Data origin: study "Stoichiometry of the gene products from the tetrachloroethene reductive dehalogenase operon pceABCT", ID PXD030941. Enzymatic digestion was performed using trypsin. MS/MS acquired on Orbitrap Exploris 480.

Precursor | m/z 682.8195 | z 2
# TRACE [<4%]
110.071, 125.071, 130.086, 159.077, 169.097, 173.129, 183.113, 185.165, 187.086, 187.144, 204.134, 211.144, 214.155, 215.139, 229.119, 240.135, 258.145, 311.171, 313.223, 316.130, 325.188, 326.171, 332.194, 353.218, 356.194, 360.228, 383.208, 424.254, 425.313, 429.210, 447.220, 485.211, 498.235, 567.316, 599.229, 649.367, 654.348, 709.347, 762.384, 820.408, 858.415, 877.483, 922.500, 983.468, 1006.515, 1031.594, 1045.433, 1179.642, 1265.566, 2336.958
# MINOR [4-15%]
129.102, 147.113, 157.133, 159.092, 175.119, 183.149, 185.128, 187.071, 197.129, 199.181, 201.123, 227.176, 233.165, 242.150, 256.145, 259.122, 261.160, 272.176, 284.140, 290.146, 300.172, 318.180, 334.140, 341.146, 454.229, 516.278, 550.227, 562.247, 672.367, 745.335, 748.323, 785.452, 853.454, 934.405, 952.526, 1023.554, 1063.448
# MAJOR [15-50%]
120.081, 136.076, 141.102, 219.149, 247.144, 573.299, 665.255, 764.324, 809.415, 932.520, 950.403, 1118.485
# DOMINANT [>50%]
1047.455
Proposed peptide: VFAPWVDMEDR
Probability: 99%
Next best: none
Mods: none; Theoretical neutral mass: 1363.6231 Da; Error: +1.0 ppm; Bonds covered: 9 of 10
Marked peaks:
ion	m/z
y1	175.119
y2	290.146
y4	550.227
y5	665.255
y6	764.324
y7	950.403
y8	1047.455
y9	1118.485
y10	1265.566
b2	247.144
b3	318.180
b3-H2O	300.172
a2	219.149
int. AP-CO	141.102
int. AP	169.097
int. PW-CO	256.145
int. PW	284.140
int. PWV	383.208
int. PWVD	498.235
Imm-F	120.081
Imm-W	159.092
Further peaks fit a co-eluting peptide: GEFVFLVGPSGAGK (2+, m/z 682.86): y1 147.113, b2 187.071, y2 204.134, y4 332.194, b3 334.140, y6 516.278, y7 573.299, y8 672.367, y9 785.452, y10 932.520, y11 1031.594